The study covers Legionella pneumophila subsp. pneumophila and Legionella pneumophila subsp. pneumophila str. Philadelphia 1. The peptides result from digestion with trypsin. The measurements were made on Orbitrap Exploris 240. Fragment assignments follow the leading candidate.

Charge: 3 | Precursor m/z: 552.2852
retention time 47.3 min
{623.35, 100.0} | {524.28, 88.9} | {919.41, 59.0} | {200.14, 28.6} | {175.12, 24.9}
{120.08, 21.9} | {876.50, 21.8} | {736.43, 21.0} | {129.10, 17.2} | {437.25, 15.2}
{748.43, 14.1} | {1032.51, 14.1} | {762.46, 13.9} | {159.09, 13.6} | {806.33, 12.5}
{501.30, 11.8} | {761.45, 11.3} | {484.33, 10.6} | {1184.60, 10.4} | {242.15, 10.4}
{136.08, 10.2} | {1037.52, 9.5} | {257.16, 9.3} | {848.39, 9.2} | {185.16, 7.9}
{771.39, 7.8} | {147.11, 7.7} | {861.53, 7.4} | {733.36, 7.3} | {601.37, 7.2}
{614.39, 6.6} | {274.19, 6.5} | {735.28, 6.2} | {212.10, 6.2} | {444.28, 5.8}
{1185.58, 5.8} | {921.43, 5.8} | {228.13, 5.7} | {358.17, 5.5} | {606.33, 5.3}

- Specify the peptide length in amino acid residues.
  It has 15 residues.

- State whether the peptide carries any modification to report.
  Nope.

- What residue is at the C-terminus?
  Arginine (R).

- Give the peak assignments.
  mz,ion
175.12,y1 +R
274.19,y2 +V
437.25,y3 +Y
524.28,y4 +S
623.35,y5 +V
736.43,y6 +I
1037.52,y9 +DDA
1184.60,y10 +F
771.39,y14^2
228.13,b3 +IGG
733.36,b7
848.39,b8 +D
919.41,b9 +A
1032.51,b10 +I
257.16,y2-NH3
606.33,y5-NH3
358.17,b7-H2O^2
200.14,a3
120.08,imm(F)
136.08,imm(Y)

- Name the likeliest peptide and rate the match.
  IGGDKFDDAIVSYVR (confidence 0.99)

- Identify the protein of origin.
  Cell shape-determining protein MreB (mreB, Q5ZXC1, Legionella pneumophila), residues 189 to 203.